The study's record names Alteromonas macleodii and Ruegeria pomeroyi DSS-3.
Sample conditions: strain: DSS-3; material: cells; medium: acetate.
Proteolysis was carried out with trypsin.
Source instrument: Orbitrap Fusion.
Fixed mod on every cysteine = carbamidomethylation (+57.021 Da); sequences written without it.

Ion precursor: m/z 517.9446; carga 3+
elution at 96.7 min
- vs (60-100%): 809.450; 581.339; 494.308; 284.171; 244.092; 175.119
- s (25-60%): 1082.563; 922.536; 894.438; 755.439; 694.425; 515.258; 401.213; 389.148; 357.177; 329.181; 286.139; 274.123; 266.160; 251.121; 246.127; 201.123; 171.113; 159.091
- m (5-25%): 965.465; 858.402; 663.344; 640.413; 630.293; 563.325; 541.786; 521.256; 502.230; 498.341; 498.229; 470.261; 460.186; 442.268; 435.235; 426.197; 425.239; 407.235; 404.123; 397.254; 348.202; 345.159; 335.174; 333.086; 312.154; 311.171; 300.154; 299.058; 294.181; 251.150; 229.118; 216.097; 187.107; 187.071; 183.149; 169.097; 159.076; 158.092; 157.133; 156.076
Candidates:
- IGDALCIDISPLHK - 99%
Molecular formula: C68H114N18O21S
Theoretical neutral mass: 1550.8127 Da
Matched intensity: 55%
Bond coverage: 11 of 13
From protein: Transcriptional regulator, LuxR family (SPOA0038, Q5LLJ9)
Organism: Ruegeria pomeroyi
Measured neutral mass: 1550.812 Da
Matched peaks:
284.171 → y2
397.254 → y3
494.308 → y4
581.339 → y5
694.425 → y6
809.450 → y7
922.536 → y8
1082.563 → y9
541.786 → y9(2+)
171.113 → b2
286.139 → b3
357.177 → b4
470.261 → b5
630.293 → b6
858.402 → b8
266.160 → y2-18
563.325 → y5-18
329.181 → a4
442.268 → a5
244.092 → int(GDA)
300.154 → int(DAL)
345.159 → int(ALC)
348.202 → int(PLH)
389.148 → int(CID)
435.235 → int(SPLH)
460.186 → int(DALC)
502.230 → int(LCID)